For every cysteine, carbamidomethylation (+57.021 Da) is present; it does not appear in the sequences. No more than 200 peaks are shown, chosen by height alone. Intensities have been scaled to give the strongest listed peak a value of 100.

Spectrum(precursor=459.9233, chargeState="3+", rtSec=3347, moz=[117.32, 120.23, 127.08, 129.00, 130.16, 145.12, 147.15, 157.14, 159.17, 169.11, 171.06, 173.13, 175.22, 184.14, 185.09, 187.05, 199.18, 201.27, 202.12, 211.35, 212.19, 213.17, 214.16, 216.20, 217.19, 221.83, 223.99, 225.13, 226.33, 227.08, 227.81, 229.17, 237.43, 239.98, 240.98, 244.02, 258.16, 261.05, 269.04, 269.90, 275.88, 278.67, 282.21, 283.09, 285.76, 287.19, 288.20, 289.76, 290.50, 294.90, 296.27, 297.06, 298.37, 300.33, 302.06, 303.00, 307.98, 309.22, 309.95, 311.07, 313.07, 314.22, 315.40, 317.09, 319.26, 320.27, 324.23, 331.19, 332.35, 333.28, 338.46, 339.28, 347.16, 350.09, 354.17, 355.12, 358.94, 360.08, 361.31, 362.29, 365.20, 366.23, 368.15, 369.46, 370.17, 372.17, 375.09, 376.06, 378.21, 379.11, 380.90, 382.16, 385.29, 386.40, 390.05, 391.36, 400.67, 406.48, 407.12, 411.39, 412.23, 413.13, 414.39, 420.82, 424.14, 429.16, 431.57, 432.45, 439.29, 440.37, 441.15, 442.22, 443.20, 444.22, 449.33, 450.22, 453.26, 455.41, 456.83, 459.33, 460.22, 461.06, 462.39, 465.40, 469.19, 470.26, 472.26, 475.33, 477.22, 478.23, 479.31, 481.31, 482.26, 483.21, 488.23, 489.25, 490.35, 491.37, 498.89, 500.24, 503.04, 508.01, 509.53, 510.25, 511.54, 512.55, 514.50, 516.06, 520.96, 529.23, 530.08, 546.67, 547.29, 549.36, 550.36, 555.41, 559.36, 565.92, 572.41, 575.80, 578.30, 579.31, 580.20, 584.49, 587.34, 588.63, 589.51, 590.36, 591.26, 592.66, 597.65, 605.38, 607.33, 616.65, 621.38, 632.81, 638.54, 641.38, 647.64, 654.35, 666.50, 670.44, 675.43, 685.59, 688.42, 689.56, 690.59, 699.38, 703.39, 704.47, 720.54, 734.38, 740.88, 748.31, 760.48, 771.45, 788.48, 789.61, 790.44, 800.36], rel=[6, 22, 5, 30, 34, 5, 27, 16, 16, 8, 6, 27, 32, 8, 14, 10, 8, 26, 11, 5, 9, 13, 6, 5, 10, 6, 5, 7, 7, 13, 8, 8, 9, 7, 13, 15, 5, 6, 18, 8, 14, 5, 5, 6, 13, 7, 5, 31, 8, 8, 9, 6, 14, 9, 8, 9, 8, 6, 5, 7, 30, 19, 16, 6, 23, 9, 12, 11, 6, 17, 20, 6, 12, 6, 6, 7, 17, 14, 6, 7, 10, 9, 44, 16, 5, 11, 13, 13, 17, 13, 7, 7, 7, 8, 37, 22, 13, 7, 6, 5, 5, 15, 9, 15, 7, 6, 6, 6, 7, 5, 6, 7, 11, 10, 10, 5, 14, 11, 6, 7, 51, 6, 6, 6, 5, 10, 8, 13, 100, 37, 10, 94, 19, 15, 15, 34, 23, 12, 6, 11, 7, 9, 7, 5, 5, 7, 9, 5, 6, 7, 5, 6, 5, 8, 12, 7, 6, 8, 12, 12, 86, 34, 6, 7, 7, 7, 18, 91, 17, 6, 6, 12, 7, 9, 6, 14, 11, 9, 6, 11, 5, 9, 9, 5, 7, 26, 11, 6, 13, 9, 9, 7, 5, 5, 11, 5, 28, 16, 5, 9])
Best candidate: MHVLPPLLSGGEK
Assignment confidence: confident
Not ruled out: none close
Modified residues: none; Chemical formula: C62H104N16O17S; Calculated monoisotopic mass: 1376.7486 Da; Precursor mass error: -0.4 ppm; Bonds covered: 10 of 12; Species: Methylorubrum extorquens; Observed mass: 1376.748 Da
Fragment matches: 147.15 (y1) | 269.04 (b2) | 289.76 (b5++) | 333.28 (y3) | 368.15 (b3) | 390.05 (y4) | 449.33 (y9++) | 477.22 (y5) | 478.23 (y5 isotope) | 481.31 (b4) | 482.26 (b4 isotope) | 578.30 (b5) | 579.31 (b5 isotope) | 590.36 (y6) | 591.26 (y6 isotope) | 675.43 (b6) | 703.39 (y7) | 788.48 (b7) | 789.61 (b7 isotope)

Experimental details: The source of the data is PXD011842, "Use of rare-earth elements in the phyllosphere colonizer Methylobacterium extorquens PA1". Material from Methylorubrum extorquens PA1 was analysed. Proteins were subjected to digestion with trypsin. The instrument was Orbitrap Fusion, and the fragmentation method was HCD. Fragment m/z values are accurate only to about 0.5.